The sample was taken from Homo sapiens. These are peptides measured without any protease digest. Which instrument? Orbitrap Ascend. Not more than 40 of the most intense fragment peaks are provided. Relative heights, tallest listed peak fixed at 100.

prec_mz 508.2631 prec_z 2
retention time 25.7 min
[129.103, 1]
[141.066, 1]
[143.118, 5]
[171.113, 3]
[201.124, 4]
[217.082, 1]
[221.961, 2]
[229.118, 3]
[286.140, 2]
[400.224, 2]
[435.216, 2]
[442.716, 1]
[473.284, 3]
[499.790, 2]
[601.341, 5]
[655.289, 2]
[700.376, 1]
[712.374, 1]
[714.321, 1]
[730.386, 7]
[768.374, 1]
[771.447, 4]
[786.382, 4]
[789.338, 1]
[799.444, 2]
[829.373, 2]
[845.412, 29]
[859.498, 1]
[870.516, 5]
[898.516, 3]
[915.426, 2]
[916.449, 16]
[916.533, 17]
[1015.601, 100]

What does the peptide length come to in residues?
Peptide length = 9 residues.

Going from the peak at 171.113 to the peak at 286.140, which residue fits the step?
The distance between the peaks is 115.027, which fits the residue mass of aspartate (D), 115.027.

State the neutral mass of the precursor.
The m/z less the proton mass (1.00728), all multiplied by 2, is 1014.512 Da.

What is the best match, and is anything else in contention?
1) VADEQNRAL 95%

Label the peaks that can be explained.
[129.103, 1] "unknown"
[141.066, 1] "unknown"
[143.118, 5] "a2"
[171.113, 3] "b2"
[201.124, 4] "unknown"
[217.082, 1] "unknown"
[221.961, 2] "unknown"
[229.118, 3] "unknown"
[286.140, 2] "b3"
[400.224, 2] "unknown"
[435.216, 2] "unknown"
[442.716, 1] "b8²⁺"
[473.284, 3] "y4"
[499.790, 2] "unknown"
[601.341, 5] "y5"
[655.289, 2] "unknown"
[700.376, 1] "unknown"
[712.374, 1] "y6-H2O"
[714.321, 1] "unknown"
[730.386, 7] "y6"
[768.374, 1] "unknown"
[771.447, 4] "unknown"
[786.382, 4] "unknown"
[789.338, 1] "unknown"
[799.444, 2] "unknown"
[829.373, 2] "unknown"
[845.412, 29] "y7"
[859.498, 1] "unknown"
[870.516, 5] "unknown"
[898.516, 3] "unknown"
[915.426, 2] "unknown"
[916.449, 16] "y8"
[916.533, 17] "unknown"
[1015.601, 100] "unknown"